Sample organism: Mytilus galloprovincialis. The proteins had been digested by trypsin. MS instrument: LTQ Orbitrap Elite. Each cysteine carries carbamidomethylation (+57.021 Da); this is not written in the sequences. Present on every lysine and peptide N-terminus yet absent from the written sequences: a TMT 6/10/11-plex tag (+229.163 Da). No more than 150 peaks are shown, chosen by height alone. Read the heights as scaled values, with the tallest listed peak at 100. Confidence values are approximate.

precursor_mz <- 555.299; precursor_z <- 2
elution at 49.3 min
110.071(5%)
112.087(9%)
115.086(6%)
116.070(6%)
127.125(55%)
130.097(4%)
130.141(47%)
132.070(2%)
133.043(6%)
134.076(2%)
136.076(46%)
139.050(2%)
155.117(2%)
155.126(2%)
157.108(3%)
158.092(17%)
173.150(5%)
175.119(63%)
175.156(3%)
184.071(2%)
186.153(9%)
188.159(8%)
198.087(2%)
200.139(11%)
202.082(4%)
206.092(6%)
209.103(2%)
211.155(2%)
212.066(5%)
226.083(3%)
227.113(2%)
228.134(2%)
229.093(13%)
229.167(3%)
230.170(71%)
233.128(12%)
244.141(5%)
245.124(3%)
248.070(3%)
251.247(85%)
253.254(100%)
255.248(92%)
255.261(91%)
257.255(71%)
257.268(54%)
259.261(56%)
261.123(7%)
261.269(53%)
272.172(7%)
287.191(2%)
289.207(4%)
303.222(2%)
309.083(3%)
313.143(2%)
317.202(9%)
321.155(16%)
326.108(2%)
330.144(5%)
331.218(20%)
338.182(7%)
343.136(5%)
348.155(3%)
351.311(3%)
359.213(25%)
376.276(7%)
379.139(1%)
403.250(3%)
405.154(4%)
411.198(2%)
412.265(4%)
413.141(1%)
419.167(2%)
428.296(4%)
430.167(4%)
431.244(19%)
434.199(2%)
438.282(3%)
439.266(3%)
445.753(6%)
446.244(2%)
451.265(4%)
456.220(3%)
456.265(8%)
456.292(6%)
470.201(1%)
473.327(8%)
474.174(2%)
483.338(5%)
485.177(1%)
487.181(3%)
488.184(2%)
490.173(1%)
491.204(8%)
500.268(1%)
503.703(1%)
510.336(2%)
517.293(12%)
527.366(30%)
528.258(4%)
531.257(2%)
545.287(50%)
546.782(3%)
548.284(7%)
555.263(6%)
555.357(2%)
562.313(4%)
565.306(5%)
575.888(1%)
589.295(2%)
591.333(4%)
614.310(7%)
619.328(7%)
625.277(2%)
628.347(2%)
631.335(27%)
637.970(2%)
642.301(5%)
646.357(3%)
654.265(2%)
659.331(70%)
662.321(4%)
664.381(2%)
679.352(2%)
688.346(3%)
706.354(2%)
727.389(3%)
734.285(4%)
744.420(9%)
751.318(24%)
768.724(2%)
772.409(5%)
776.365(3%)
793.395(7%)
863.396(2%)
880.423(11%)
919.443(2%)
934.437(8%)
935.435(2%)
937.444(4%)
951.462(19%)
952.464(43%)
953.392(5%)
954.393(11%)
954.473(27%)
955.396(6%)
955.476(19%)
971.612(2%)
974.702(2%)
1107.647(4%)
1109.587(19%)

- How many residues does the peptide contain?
  Peptide length = 7 residues.

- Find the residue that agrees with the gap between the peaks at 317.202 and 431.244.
  The match is asparagine (N): gap 114.042, residue mass 114.043.

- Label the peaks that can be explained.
  175.119 y1 +R, 338.182 y2 +Y, 451.265 y3 +I, 565.306 y4 +N, 679.352 y5 +N, 793.395 y6 +N, 317.202 b1 +S, 431.244 b2 +N, 545.287 b3 +N, 659.331 b4 +N, 772.409 b5 +I, 157.108 y1-H2O, 158.092 y1-NH3, 321.155 y2-NH3, 548.284 y4-NH3, 662.321 y5-NH3, 776.365 y6-NH3, 528.258 b3-NH3, 642.301 b4-NH3, 289.207 a1, 403.250 a2, 517.293 a3, 631.335 a4, 744.420 a5, 546.782 precursor-NH3^2, 1109.587 precursor, 343.136 NNN internal, 456.220 NNNI internal, 112.087 Imm-R-NH3, 136.076 Imm-Y, 230.170 whole tag, 127.125 tag reporter, 130.141 tag reporter

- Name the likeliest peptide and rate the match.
  SNNNIYR (confidence 0.99)

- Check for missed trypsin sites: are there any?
  Missed sites: 0.